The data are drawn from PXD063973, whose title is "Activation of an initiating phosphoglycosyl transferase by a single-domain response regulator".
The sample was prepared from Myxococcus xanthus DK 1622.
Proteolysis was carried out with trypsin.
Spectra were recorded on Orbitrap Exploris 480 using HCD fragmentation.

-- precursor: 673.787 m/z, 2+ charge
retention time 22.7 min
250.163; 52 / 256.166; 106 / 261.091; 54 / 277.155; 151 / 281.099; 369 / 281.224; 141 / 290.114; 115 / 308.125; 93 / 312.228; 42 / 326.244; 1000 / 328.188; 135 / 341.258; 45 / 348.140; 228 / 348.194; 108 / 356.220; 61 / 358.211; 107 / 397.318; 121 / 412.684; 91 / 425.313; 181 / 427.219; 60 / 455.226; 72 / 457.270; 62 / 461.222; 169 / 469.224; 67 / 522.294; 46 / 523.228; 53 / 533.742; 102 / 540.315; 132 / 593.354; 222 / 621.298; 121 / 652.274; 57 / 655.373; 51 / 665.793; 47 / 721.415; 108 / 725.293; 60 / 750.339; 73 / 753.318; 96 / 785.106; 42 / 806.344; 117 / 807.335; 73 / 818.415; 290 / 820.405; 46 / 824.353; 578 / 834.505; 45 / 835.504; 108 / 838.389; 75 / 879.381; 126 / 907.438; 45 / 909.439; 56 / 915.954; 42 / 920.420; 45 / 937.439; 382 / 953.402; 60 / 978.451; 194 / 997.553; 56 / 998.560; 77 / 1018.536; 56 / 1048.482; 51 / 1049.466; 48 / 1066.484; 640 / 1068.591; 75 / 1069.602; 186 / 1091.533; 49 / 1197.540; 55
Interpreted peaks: 281.099 = y2, 412.684 = b8(2+), 469.224 = b9(2+), 523.228 = b5, 533.742 = b10(2+), 652.274 = b6, 753.318 = b7, 806.344 = b8-H2O, 807.335 = b8-NH3, 824.353 = b8, 920.420 = b9-NH3, 937.439 = b9, 1048.482 = b10-H2O, 1049.466 = b10-NH3, 1066.484 = b10, 1197.540 = b11
Top candidate: VGNHDETAIEMM
Confidence: 99%
Could also be: none found
PTMs: none | Theoretical neutral mass: 1345.5642 Da | Intensity explained: 34% | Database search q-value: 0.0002 | Measured neutral mass: 1345.559 Da